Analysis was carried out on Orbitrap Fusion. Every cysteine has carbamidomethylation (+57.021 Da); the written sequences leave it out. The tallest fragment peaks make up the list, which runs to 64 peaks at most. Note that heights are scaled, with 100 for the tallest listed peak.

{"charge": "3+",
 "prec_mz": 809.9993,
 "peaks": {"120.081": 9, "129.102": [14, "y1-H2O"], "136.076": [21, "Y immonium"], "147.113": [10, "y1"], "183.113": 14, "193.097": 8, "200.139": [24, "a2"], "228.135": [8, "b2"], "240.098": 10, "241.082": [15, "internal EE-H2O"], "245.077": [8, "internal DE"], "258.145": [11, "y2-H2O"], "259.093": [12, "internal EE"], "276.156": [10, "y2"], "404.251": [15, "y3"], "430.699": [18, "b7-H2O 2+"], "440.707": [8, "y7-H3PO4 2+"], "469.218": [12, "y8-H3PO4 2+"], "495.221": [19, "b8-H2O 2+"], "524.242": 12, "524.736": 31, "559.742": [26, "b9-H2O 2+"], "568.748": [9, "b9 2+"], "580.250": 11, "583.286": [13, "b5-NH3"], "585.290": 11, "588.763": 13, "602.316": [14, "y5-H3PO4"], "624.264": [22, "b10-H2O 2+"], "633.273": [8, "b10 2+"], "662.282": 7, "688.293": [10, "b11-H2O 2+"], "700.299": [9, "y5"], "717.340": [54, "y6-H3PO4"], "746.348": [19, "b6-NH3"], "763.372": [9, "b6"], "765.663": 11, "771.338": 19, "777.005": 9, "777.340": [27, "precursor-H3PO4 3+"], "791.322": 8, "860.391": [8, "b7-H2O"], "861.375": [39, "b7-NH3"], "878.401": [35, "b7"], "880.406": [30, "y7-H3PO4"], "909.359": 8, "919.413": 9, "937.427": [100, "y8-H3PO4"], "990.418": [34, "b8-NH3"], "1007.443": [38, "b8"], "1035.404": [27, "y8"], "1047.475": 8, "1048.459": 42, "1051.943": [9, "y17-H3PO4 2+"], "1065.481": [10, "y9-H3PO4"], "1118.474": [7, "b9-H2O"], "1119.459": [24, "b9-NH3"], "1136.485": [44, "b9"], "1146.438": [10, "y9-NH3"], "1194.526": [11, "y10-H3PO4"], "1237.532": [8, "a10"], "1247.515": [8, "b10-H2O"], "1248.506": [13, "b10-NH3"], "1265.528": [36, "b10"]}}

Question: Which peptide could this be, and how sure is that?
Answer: QVTRDYDEEEQGYDS(ph)EKEK
Confidence: high, 99%
Could also be: none in contention

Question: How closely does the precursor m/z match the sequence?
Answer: +0.4 ppm, based on a calculated m/z of 809.9990.

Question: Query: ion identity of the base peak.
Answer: The ion observed at m/z 937.427 is y8-H3PO4. It represents the last 8 residues (GYDSEKEK), charge 1+ after loss of phosphoric acid.